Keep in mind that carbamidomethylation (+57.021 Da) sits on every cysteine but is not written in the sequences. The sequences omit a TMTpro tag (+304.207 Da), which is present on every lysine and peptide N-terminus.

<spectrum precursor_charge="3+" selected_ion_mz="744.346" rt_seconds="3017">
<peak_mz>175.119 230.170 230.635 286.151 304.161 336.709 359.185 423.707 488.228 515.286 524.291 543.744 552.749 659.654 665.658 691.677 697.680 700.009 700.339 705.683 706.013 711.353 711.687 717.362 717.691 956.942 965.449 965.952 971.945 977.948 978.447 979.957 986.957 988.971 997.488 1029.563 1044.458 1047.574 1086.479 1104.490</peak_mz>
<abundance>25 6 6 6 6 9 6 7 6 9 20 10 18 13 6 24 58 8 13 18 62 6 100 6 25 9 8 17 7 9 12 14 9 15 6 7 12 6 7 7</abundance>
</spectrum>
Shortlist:
1. QRT[Phospho]LEDEEEQERER [almost certain, 99%]
Matched intensity: 40%
Protein: Ladinin-1 (Lad1, P57016)
Protein positions: 17-30
Stretches of unproven order: Q1-D6, Q10-E11
Ions assigned:
ion	m/z
y1	175.12
y2	304.16
y3++	230.64
y5	717.36
y5++	359.19
y6++	423.71
y7++	488.23
y8	1104.49
y8++	552.75
y2-H2O	286.15
y5-NH3	700.34
y8-H2O	1086.48
y8-H2O++	543.74
b3-H3PO4++	336.71
b6-H3PO4	1029.56
b6-H3PO4++	515.29
precursor-H3PO4+++	711.69

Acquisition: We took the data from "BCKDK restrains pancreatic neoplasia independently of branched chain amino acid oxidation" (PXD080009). The sample was sourced from Mus musculus. Experimental condition: material: pancreas tissue; extract: phosphopeptide enrichment (Fe-NTA). Enzyme used for proteolysis: trypsin. Instrument = Orbitrap Fusion Lumos; fragmentation = HCD.